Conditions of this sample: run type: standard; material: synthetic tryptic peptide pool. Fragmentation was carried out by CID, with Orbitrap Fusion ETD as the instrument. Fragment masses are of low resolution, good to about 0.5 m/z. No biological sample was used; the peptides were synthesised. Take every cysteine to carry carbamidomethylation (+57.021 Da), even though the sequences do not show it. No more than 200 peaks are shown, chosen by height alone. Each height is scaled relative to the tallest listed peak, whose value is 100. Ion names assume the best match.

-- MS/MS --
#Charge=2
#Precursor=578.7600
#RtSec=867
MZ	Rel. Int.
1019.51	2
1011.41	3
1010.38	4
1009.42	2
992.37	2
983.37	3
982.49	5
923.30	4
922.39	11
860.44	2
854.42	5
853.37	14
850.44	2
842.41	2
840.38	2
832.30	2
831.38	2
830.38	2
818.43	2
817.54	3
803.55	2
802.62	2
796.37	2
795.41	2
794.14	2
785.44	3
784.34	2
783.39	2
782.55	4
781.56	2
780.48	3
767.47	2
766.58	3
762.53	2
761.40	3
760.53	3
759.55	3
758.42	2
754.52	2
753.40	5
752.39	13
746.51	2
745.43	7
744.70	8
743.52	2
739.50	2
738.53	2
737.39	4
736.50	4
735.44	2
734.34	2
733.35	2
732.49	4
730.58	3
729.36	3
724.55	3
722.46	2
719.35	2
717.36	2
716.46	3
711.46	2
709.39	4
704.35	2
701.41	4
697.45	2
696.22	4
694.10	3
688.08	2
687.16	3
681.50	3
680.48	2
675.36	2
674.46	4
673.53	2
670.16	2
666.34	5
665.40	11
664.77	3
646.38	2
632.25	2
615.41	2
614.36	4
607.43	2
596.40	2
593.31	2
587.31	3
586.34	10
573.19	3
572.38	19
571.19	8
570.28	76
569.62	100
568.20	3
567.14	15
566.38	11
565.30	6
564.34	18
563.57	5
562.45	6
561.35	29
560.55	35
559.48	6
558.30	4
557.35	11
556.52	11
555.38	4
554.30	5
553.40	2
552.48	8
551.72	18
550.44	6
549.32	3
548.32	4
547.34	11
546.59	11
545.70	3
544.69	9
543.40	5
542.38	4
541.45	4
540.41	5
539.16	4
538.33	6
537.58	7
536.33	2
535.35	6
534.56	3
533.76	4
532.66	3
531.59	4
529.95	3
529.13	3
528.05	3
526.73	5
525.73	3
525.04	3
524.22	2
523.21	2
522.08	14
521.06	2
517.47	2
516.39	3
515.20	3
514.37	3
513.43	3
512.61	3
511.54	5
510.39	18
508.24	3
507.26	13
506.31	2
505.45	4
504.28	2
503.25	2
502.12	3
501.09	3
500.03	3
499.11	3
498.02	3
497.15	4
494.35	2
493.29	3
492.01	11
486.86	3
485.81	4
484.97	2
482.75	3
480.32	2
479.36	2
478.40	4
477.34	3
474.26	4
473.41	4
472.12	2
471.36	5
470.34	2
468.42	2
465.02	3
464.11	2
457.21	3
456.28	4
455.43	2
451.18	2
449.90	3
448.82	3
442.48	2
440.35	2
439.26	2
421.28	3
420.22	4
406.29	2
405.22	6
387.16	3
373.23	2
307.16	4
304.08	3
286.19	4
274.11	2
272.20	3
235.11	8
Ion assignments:
569.62,p-H2O^2
564.34,y5
853.37,y8
752.39,y7
507.26,y4
492.01,y9^2 or b5
665.40,y6
547.34,y5-NH3
405.22,b4
854.42,y8 iso1
666.34,y6 iso1
753.40,y7 iso1
307.16,y2
737.39,b8
420.22,y3
1010.38,b10
548.32,y5-NH3 iso1
508.24,y4 iso1
387.16,b4-H2O
304.08,b3
593.31,b6
992.37,b10-H2O
632.25,b7-H2O
738.53,b8 iso1
406.29,b4 iso1
Suggested sequence: SSETSTGSLCK
Match confidence: almost certain
Elemental formula: C44H77N13O21S | Explained intensity: 24% | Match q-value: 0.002 | Termini: one end was not made by the enzyme